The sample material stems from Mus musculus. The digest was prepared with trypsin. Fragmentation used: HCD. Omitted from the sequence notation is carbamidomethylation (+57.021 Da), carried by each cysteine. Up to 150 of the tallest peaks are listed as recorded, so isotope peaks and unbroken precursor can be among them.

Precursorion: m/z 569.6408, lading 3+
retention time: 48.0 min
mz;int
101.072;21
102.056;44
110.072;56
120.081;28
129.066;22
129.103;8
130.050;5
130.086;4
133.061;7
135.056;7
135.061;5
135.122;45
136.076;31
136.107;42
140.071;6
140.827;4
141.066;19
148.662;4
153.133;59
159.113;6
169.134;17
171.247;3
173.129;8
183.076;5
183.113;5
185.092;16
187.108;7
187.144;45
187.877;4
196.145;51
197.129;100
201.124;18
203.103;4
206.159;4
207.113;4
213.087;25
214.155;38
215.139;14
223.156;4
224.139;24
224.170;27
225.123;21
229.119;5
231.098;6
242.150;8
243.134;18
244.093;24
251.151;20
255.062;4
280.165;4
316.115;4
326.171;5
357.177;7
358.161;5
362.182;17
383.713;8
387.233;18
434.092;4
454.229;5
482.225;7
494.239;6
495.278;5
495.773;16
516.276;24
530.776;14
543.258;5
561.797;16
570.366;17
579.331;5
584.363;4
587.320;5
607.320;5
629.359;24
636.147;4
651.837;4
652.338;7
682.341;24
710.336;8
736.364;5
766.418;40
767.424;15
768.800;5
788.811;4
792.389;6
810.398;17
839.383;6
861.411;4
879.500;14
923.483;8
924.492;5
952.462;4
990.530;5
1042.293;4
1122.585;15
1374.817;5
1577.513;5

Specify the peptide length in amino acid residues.
The peptide has 14 residues.

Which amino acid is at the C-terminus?
Residue: lysine (K).

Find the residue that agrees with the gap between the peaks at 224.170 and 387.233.
The spacing comes out at 163.063. That corresponds to tyrosine (Y), residue mass 163.063.

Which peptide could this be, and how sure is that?
QLETIDQLHLEYAK[+6.0201] (almost certain, 99%)

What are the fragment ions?
197.13,TI-18 internal
153.13,y1
110.07,imm. H
187.14,TI-28 internal
135.12,y1-18
102.06,imm. E
136.11,y1-17
766.42,y6
214.16,a2
136.08,imm. Y
224.17,y2
213.09,ET-18 internal
629.36,y5
224.14,b2-18
682.34,b6-18
516.28,y4
244.09,DQ internal
225.12,b2-17
101.07,a1
251.15,LH internal
243.13,LE internal
201.12,ID-28 internal
387.23,y3
810.40,b7-18
561.80,y9^2+
495.77,y8-17^2+
1122.59,y9
767.42,y6 isotope
879.50,y7
530.78,b9-18^2+
215.14,TI internal
923.48,b8-18
242.15,b2
383.71,y6^2+
357.18,IDQ internal
494.24,DQLH internal
231.10,ET internal
924.49,b8-18 isotope
229.12,ID internal
454.23,b4-18
495.28,y8-18^2+
990.53,y8-17
543.26,HLEY internal
587.32,b10-18^2+
203.10,ET-28 internal
223.16,LH-28 internal
206.16,y2-18
651.84,b11-18^2+